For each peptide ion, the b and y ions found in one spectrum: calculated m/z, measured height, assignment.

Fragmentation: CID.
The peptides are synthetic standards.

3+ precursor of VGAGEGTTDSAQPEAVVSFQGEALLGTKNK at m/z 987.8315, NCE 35
387.248 / 4 y7++ | 389.251 / 2 y3+ | 414.198 / 3 b5+ | 422.766 / 2 y8++ | 471.220 / 4 b6+ | 487.287 / 2 y9++
490.298 / 2 y4+ | 515.798 / 3 y10++ | 547.320 / 7 y5+ | 572.267 / 2 b7+ | 579.828 / 4 y11++ | 653.362 / 11 y12++
660.404 / 8 y6+ | 673.315 / 5 b8+ | 696.878 / 8 y13++ | 746.412 / 14 y14++ | 773.488 / 10 y7+ | 788.342 / 8 b9+
795.946 / 5 y15++ | 831.465 / 15 y16++ | 844.525 / 12 y8+ | 875.374 / 16 b10+ | 895.986 / 13 y17++ | 944.512 / 100 y18++
946.411 / 16 b11+ | 973.568 / 12 y9+ | 1008.542 / 11 y19++ | 1030.589 / 11 y10+ | 1044.060 / 32 y20++ | 1074.470 / 26 b12+
1087.576 / 47 y21++ | 1145.090 / 27 y22++ | 1158.648 / 11 y11+ | 1171.523 / 4 b13+ | 1195.614 / 66 y23++ | 1246.137 / 33 y24++
1274.648 / 89 y25++ | 1300.565 / 7 b14+ | 1305.716 / 13 y12+ | 1339.169 / 17 y26++ | 1351.169 / 4 b28++ | 1367.680 / 11 y27++
1371.602 / 6 b15+ | 1392.748 / 13 y13+ | 1403.199 / 4 y28++ | 1408.191 / 5 b29++ | 1470.671 / 5 b16+ | 1491.817 / 9 y14+
1569.739 / 2 b17+ | 1590.885 / 1 y15+ | 1661.922 / 1 y16+ | 1888.017 / 1 y18+

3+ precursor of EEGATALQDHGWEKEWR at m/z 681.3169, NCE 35
259.092 / 2 b2+ | 309.672 / 2 y4++ | 316.114 / 2 b3+ | 361.198 / 35 y2+ | 374.193 / 2 y5++ | 387.151 / 2 b4+
467.233 / 4 y6++ | 488.199 / 2 b5+ | 490.241 / 5 y3+ | 495.743 / 6 y7++ | 526.736 / 2 b10++ | 555.247 / 7 b11++
559.236 / 8 b6+ | 564.273 / 35 y8++ | 618.336 / 9 y4+ | 621.786 / 23 y9++ | 648.286 / 6 b12++ | 672.320 / 32 b7+
685.815 / 14 y10++ | 712.807 / 1 b13++ | 742.357 / 76 y11++ | 747.378 / 4 y5+ | 776.855 / 2 b14++ | 777.876 / 100 y12++
800.378 / 2 b8+ | 828.400 / 94 y13++ | 841.376 / 13 b15++ | 863.918 / 4 y14++ | 892.429 / 63 y15++ | 915.405 / 2 b9+
933.458 / 6 y6+ | 934.416 / 4 b16++ | 956.950 / 3 y16++ | 990.479 / 2 y7+ | 1127.538 / 3 y8+

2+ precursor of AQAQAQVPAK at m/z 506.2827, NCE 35
147.113 / 3 y1+ | 200.103 / 16 b2+ | 218.150 / 5 y2+ | 271.140 / 22 b3+ | 271.668 / 3 y5++ | 315.203 / 100 y3+
371.216 / 13 y7++ | 399.199 / 19 b4+ | 406.735 / 5 y8++ | 414.271 / 33 y4+ | 470.236 / 19 b5+ | 470.764 / 18 y9++
542.330 / 29 y5+ | 598.294 / 14 b6+ | 613.367 / 64 y6+ | 697.363 / 61 b7+ | 741.425 / 53 y7+ | 794.416 / 5 b8+
812.462 / 14 y8+ | 865.453 / 8 b9+

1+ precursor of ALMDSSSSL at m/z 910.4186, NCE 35
306.166 / 2 y3+ | 316.169 / 6 b3+ | 393.198 / 6 y4+ | 431.196 / 13 b4+ | 480.230 / 15 y5+ | 518.228 / 37 b5+
595.257 / 24 y6+ | 605.260 / 48 b6+ | 692.292 / 52 b7+ | 726.297 / 57 y7+ | 779.324 / 100 b8+ | 839.382 / 3 y8+

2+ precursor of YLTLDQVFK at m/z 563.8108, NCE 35
261.158 / 4 y4++ | 277.155 / 24 b2+ | 294.181 / 5 y2+ | 375.213 / 2 y6++ | 378.202 / 9 b3+ | 393.250 / 1 y3+
425.737 / 3 y7++ | 491.286 / 2 b4+ | 521.308 / 5 y4+ | 606.313 / 4 b5+ | 636.335 / 14 y5+ | 749.419 / 16 y6+
833.440 / 4 b7+ | 850.467 / 100 y7+ | 963.551 / 4 y8+ | 980.509 / 4 b8+

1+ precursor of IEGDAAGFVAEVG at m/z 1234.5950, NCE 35
486.219 / 1 b5+ | 557.257 / 2 b6+ | 749.383 / 2 y8+ | 761.346 / 8 b8+ | 820.420 / 1 y9+ | 860.415 / 19 b9+
931.452 / 11 b10+ | 992.468 / 2 y11+ | 1060.495 / 37 b11+ | 1159.563 / 100 b12+

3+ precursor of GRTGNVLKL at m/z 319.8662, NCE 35
132.102 / 3 y1+ | 187.144 / 4 y3++ | 214.130 / 2 b2+ | 236.678 / 18 y4++ | 243.625 / 12 b5++ | 260.197 / 18 y2+
293.159 / 63 b6++ | 349.701 / 4 b7++ | 372.199 / 5 b4+ | 373.281 / 100 y3+ | 413.748 / 2 b8++ | 472.349 / 21 y4+
486.242 / 11 b5+ | 585.310 / 2 b6+ | 586.392 / 1 y5+